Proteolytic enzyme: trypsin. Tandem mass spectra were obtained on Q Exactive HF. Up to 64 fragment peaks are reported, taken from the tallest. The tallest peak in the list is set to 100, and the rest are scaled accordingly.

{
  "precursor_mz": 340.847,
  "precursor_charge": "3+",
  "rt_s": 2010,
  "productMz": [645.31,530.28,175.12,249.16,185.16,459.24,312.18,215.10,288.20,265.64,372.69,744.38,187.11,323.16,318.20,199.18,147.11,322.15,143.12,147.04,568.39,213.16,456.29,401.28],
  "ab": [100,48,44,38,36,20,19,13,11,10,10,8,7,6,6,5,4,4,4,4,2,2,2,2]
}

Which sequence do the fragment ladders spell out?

Precursor record: m/z 340.847 | charge 3+ | neutral mass 1019.519 Da.

In the y series, reading runs from the C-terminus and begins at water plus a proton (19.018):
y1 175.12: +156.10 = R
y2 312.18: +137.06 = H
y3 459.24: +147.06 = F
y4 530.28: +71.04 = A
y5 645.31: +115.03 = D
y6 744.38: +99.07 = V
Gap from the last y ion to MH+: 276.15 = possibly L/I + Y (order not shown)

These singly charged ions give only part of the sequence: {276.15}VDAFHR.

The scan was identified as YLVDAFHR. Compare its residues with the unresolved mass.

276.15 Da is YL, whose residues add up to 276.147.
Peptide mass: 1019.519 Da (calculated).

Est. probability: 99%
What each peak is:
175.12 → y1
185.16 → int. LV-28
187.11 → int. VD-28
213.16 → int. LV
215.10 → int. VD
249.16 → a2
265.64 → y4(2+)
312.18 → y2
323.16 → y5(2+)
372.69 → y6(2+)
459.24 → y3
530.28 → y4
645.31 → y5
744.38 → y6